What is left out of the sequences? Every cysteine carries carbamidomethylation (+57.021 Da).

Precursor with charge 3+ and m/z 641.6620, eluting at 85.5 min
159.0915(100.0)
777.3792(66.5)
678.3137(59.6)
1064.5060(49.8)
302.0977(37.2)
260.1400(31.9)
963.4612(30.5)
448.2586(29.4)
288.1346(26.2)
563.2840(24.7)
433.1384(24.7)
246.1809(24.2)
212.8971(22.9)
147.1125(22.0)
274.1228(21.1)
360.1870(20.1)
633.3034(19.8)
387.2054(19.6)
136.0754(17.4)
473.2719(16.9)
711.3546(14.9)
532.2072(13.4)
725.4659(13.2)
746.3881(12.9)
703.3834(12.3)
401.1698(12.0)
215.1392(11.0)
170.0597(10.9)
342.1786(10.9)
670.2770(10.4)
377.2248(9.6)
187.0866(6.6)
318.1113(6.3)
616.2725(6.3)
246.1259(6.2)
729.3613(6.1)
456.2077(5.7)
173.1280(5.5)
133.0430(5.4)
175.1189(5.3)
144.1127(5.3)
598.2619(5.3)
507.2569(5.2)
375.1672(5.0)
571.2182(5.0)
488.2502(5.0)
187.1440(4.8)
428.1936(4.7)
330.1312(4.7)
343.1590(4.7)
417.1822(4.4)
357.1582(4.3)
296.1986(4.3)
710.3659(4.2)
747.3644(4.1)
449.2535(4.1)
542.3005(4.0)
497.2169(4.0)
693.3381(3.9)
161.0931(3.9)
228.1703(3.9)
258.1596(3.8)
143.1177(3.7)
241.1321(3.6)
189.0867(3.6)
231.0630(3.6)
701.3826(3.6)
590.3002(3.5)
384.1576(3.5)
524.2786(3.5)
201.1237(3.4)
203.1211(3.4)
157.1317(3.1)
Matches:
* TSK[+43.0058]LCLITWVDDAMVK (0.90)
Chemical formula: C84H139N21O26S2
Calculated monoisotopic mass: 1921.9642 Da
Mass error: +0.0 ppm
Bond coverage: 14 of 15
Neutral mass: 1921.964 Da
Stretches of unproven order: T1-S2
What each peak is: imm(C(cam)) (133.0430); y1 (147.1125); imm(W) (159.0915); a2 (161.0931); int. IT-CO (187.1440); b2 (189.0867); int. IT (215.1392); y2-H2O (228.1703); int. DD (231.0630); int. LC-CO (246.1259); y2 (246.1809); int. TW-CO (260.1400); int. LC (274.1228); int. TW (288.1346); int. DDA (302.0977); int. DAM (318.1113); int. VDD (330.1312); b3-H2O (342.1786); b3-NH3 (343.1590); b3 (360.1870); y3 (377.2248); int. LCL (387.2054); int. DAMV (417.1822); int. DDAM (433.1384); y4 (448.2586); b4 (473.2719); int. CLIT (488.2502); y5 (563.2840); b5-NH3 (616.2725); b5 (633.3034); y6 (678.3137); b6-NH3 (729.3613); b6 (746.3881); y7 (777.3792); y8 (963.4612); y9 (1064.5060)

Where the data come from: Organism(s): Dreissena polymorpha. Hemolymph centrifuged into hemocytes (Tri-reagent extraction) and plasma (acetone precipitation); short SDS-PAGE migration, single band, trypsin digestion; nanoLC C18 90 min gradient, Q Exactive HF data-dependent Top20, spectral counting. Proteolysis was carried out with trypsin. Mass spectrometer used: Q Exactive HF.